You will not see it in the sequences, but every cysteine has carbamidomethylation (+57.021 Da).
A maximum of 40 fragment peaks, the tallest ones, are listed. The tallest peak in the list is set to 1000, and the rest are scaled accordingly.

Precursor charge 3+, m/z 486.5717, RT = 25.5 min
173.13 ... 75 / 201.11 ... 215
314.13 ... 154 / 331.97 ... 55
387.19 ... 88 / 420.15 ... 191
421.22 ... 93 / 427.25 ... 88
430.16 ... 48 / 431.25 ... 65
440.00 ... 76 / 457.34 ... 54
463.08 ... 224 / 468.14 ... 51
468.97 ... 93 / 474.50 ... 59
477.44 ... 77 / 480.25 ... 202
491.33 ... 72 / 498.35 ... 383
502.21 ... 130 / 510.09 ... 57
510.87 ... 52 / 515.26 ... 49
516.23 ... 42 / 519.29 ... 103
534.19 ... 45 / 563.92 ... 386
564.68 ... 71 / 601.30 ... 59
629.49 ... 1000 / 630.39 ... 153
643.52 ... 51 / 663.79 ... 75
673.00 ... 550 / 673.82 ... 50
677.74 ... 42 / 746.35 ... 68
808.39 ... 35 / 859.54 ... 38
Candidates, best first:
1) ISMMAAANSTHAPR 99%
Molecular formula: C59H100N20O19S2 | Precursor mass error: +1.2 ppm | Intensity explained: 67% | Backbone bonds with an ion: 7 of 13 | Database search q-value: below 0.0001 | Observed mass: 1456.693 Da
Matched peaks:
629.49  y12++
673.00  y13++
563.92  y11++
498.35  y10++
463.08  b4+ or y9++
201.11  b2+
480.25  y4+
420.15  y12+++
314.13  b3-H2O+
427.25  y8++
173.13  a2+
331.97  b3+
430.16  b9-H2O++
534.19  b5+

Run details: The biological source of the sample is Cutibacterium granulosum DSM 20700. Peptides were generated by digestion with trypsin. The instrument was Orbitrap Fusion Lumos, and the fragmentation method was CID. Fragment m/z values are accurate only to about 0.5.